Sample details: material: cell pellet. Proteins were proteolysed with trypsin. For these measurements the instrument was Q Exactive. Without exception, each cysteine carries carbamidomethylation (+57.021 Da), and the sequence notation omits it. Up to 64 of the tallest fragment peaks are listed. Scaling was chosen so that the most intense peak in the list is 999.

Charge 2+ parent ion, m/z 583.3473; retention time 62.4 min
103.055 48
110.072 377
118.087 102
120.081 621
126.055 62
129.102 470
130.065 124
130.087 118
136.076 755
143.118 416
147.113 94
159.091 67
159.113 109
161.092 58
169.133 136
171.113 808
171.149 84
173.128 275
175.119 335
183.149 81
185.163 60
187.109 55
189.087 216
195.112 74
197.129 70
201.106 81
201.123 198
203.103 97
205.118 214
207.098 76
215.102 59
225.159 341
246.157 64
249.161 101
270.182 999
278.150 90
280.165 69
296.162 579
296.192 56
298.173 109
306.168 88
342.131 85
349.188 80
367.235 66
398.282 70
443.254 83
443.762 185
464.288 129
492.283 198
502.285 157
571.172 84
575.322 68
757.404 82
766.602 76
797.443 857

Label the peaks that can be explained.
y1 118.087
y2 205.118
y3 306.168
y5 502.285
y8 797.443
b2 171.113
b3 270.182
y2-18 187.109
a2 143.118
internal PPT-18 278.150
internal PPT 296.162
internal PPTPV 492.283

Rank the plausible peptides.
GLVVPPTPVTSV
Match confidence: 99%